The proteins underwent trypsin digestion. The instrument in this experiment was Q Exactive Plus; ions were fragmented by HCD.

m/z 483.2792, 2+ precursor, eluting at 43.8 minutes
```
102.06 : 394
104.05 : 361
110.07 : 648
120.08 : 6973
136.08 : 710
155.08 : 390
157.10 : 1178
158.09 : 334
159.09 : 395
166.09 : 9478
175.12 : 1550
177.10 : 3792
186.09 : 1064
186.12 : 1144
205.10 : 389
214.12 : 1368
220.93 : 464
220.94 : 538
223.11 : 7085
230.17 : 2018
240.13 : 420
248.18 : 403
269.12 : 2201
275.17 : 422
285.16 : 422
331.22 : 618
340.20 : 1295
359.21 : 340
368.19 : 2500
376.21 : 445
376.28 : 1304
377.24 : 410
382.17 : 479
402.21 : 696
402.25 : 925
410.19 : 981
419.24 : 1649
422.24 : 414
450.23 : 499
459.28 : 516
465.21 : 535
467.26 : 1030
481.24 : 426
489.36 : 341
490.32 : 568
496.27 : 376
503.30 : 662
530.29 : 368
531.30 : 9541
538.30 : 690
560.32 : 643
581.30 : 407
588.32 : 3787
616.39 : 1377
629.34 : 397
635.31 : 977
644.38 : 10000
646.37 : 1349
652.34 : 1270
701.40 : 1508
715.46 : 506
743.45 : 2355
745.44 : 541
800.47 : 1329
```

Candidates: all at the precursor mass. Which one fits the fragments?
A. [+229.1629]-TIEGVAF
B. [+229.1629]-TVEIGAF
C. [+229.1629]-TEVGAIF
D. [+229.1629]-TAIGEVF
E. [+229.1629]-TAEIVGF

Option E: [+229.1629]-TAEIVGF.

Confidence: near certain
Peak annotations: 166.09 is y1; 223.11 is y2; 331.22 is b1; 402.25 is b2; 531.30 is b3; 644.38 is b4; 743.45 is b5; 800.47 is b6; 205.10 is y2-18; 503.30 is a3; 616.39 is a4; 715.46 is a5; 157.10 is int VG; 102.06 is immonium E; 120.08 is immonium F; 230.17 is whole tag